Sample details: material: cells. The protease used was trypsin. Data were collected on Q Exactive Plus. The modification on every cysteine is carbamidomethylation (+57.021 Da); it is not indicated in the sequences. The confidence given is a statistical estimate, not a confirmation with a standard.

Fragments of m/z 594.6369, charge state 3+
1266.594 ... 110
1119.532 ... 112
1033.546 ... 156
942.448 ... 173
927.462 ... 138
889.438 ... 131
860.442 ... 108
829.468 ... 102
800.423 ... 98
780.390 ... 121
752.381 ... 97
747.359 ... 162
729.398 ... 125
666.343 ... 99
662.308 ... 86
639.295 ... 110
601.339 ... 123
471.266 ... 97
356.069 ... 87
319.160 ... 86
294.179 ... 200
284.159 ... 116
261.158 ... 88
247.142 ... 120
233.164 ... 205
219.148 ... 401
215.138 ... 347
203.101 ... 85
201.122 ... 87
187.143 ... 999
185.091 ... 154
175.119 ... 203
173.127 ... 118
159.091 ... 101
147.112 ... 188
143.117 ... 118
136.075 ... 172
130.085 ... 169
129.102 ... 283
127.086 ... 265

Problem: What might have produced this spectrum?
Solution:
1. TLTTVFTEHLSEEFK: 0.99

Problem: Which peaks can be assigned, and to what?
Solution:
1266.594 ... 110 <y10>
1119.532 ... 112 <y9>
1033.546 ... 156 <none>
942.448 ... 173 <none>
927.462 ... 138 <none>
889.438 ... 131 <y7>
860.442 ... 108 <none>
829.468 ... 102 <none>
800.423 ... 98 <none>
780.390 ... 121 <none>
752.381 ... 97 <y6>
747.359 ... 162 <none>
729.398 ... 125 <none>
666.343 ... 99 <none>
662.308 ... 86 <none>
639.295 ... 110 <y5>
601.339 ... 123 <none>
471.266 ... 97 <none>
356.069 ... 87 <none>
319.160 ... 86 <none>
294.179 ... 200 <y2>
284.159 ... 116 <none>
261.158 ... 88 <none>
247.142 ... 120 <none>
233.164 ... 205 <none>
219.148 ... 401 <none>
215.138 ... 347 <b2>
203.101 ... 85 <none>
201.122 ... 87 <none>
187.143 ... 999 <a2>
185.091 ... 154 <none>
175.119 ... 203 <none>
173.127 ... 118 <none>
159.091 ... 101 <none>
147.112 ... 188 <y1>
143.117 ... 118 <none>
136.075 ... 172 <none>
130.085 ... 169 <y1-NH3>
129.102 ... 283 <y1-H2O>
127.086 ... 265 <none>

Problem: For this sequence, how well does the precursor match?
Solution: Theoretical m/z = 594.6367, thus error = +0.3 ppm.

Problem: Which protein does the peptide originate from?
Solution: 60S ribosomal protein L3 (PHATR_13361, B5Y405), residues 100 to 114.

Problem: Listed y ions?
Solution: y1, y2, y5, y6, y7, y9 and y10.